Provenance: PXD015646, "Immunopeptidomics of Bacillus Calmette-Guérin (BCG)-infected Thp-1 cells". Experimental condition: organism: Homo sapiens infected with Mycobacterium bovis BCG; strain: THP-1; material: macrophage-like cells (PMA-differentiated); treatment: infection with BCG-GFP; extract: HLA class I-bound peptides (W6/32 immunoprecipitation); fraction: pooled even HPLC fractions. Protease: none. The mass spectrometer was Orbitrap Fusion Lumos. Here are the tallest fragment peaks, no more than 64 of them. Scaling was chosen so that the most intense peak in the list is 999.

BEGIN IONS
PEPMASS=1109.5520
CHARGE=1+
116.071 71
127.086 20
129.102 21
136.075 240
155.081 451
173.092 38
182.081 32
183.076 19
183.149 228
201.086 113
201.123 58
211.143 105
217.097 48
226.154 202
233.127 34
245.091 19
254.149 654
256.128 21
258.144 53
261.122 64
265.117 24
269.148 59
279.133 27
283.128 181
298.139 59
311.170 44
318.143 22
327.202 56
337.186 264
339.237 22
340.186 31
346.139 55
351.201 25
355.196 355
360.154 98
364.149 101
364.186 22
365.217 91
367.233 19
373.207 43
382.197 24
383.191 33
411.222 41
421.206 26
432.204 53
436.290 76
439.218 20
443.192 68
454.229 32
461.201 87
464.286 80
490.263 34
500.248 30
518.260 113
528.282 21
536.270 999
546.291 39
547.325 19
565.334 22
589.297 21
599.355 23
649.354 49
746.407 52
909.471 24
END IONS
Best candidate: EAYPLPGVTY (0.99)
Modified residues: none | Formula: C53H76N10O16 | Backbone bonds with an ion: 8 of 9 | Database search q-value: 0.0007 | Observed mass: 1108.545 Da | Order not shown by the fragments: E1-A2
Peaks accounted for: 136.075 [Y immonium], 173.092 [a2], 182.081 [y1], 201.086 [b2], 254.149 [int(PGV)], 258.144 [int(GVT)], 265.117 [y2-H2O], 283.128 [y2], 355.196 [int(PGVT)], 364.149 [b3], 364.186 [y3-H2O], 365.217 [int(PLPG)], 367.233 [int(LPGV)], 382.197 [y3], 421.206 [y4-H2O], 439.218 [y4], 461.201 [b4], 464.286 [int(PLPGV)], 518.260 [y5-H2O], 536.270 [y5], 565.334 [int(PLPGVT)], 649.354 [y6], 746.407 [y7], 909.471 [y8]